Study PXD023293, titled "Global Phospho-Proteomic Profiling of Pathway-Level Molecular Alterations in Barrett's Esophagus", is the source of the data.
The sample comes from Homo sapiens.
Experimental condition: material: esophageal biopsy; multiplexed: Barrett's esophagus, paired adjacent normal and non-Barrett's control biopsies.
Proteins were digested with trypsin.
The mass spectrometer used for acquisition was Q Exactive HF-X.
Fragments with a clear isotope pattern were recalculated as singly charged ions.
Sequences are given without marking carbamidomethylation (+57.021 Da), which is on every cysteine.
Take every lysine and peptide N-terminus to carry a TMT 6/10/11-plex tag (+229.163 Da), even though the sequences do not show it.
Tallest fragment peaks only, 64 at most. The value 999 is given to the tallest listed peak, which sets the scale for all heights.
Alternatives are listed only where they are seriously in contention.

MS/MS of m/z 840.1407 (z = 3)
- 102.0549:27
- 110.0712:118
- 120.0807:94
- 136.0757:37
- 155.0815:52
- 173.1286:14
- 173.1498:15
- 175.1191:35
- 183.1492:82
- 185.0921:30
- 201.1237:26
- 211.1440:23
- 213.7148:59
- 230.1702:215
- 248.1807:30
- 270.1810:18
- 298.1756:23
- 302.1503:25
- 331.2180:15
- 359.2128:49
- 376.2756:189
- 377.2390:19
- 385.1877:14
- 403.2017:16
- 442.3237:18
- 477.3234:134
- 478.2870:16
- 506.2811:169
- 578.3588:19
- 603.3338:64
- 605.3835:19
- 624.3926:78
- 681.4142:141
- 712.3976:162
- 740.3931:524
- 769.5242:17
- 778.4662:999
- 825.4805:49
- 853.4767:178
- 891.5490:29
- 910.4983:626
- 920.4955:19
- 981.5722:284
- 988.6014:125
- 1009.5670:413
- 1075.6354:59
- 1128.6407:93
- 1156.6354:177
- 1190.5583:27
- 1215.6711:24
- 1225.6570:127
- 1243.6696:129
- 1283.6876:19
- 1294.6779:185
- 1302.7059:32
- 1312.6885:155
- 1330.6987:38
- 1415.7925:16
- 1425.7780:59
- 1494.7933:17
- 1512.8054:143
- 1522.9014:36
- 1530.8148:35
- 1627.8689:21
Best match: EFPHLGVFSSLSPIPGFTK
Estimated confidence: very high, 99%
Mods: only the fixed ones
Bonds covered: 18 of 18
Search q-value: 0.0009
From protein: Malonyl-CoA decarboxylase, mitochondrial (MLYCD, O95822)
Residues: 318-336
Species: Homo sapiens
Neutral mass: 2517.400 Da
Order taken from the database: none
Annotation:
102.05 Imm-E
110.07 Imm-H
120.08 Imm-F
155.08 internal-PG
173.13 internal-SL-CO
183.15 internal-PI-CO
185.09 internal-SP
201.12 internal-SL
211.14 internal-PI
230.17 cleaved tag
270.18 internal-LGV
298.18 internal-LSP
302.15 internal-PGF
331.22 a1+
359.21 b1+
376.28 y1+
477.32 y2+
478.29 a2+
506.28 b2+
603.33 b3+
624.39 y3+
681.41 y4+
712.40 a4+
740.39 b4+
778.47 y5+
825.48 a5+
853.48 b5+
891.55 y6+
910.50 b6+
981.57 a7+
988.60 y7+
1009.57 b7+
1075.64 y8+
1128.64 a8+
1156.64 b8+
1215.67 a9+
1225.66 b9-H2O+
1243.67 b9+
1302.71 a10+
1312.69 b10-H2O+
1330.70 b10+
1425.78 b11-H2O+
1512.81 b12-H2O+
1530.81 b12+
1627.87 b13+